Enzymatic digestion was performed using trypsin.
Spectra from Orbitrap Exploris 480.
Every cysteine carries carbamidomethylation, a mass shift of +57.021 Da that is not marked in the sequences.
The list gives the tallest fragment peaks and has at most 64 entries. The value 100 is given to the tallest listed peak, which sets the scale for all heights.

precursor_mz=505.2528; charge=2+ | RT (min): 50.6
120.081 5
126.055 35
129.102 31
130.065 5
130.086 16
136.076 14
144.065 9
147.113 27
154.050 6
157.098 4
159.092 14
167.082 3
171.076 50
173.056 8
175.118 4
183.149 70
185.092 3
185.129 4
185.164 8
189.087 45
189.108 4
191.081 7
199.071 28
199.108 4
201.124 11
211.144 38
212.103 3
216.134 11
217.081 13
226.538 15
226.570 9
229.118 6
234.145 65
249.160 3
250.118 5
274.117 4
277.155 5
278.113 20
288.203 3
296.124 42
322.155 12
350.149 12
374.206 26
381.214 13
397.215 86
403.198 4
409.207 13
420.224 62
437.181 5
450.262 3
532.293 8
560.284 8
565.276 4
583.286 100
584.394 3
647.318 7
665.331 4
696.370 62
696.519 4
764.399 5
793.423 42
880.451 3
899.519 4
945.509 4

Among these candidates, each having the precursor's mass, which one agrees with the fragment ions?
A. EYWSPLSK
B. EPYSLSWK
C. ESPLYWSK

The answer is C, ESPLYWSK. Count the b and y ions that match: 3 for A, 3 for B and 9 for C.

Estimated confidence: confident, 99%
Fragment annotation: 147.113 is y1, 234.145 is y2, 420.224 is y3, 583.286 is y4, 696.370 is y5, 793.423 is y6, 397.215 is y6²⁺, 880.451 is y7, 217.081 is b2, 129.102 is y1-H2O, 130.086 is y1-NH3, 216.134 is y2-H2O, 403.198 is y3-NH3, 565.276 is y4-H2O, 199.071 is b2-H2O, 296.124 is b3-H2O, 409.207 is b4-H2O, 189.087 is a2, 157.098 is int(SP-CO), 167.082 is int(SP-H2O), 183.149 is int(PL-CO), 185.092 is int(SP), 211.144 is int(PL), 249.160 is int(LY-CO), 274.117 is int(WS), 277.155 is int(LY), 322.155 is int(YW-CO), 350.149 is int(YW), 374.206 is int(PLY), 437.181 is int(YWS), 560.284 is int(PLYW), 647.318 is int(PLYWS), 136.076 is imm(Y), 159.092 is imm(W)